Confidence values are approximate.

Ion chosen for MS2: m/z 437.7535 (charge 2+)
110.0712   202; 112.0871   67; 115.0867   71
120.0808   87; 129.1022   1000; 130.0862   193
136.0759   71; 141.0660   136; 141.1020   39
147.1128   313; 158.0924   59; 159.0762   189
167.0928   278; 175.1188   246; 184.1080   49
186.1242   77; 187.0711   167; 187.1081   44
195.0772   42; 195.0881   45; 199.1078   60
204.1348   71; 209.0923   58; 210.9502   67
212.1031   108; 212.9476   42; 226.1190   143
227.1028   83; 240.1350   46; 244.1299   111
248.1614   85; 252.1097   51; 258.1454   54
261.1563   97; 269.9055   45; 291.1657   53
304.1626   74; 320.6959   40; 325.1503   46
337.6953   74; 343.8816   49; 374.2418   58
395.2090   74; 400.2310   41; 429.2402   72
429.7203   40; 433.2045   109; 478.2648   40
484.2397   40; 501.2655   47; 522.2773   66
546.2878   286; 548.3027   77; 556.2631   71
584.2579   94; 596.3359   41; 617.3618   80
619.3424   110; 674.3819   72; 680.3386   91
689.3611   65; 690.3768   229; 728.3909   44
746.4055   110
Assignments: {"y1": 147.1128, "y2": 261.1563, "y3": 374.2418, "y6": 617.3618, "y7": 746.4055, "b2": 258.1454, "b5": 501.2655, "b7": 728.3909, "y1-H2O": 129.1022, "y1-NH3": 130.0862, "y2-NH3": 244.1299, "b2-H2O": 240.1350, "b5-NH3": 484.2397, "b6-H2O": 596.3359, "precursor-NH3^2": 429.2402}
Hits: {"KESGVINK": "98%"}
Modifications: none; Molecular formula: C37H67N11O13; Monoisotopic mass: 873.4920 Da; Precursor error: +0.5 ppm; Intensity explained: 34%; Backbone bonds with an ion: 5 of 7; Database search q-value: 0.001; Protein: ATP synthase subunit beta (atpD, A0A857DMA9); Taxon: Dehalobacter restrictus; Neutral mass: 873.492 Da

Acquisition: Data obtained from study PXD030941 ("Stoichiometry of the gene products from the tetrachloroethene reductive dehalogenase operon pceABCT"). Sample origin: Dehalobacter restrictus. The digestion used trypsin. Instrument: Orbitrap Exploris 480; fragmentation: HCD.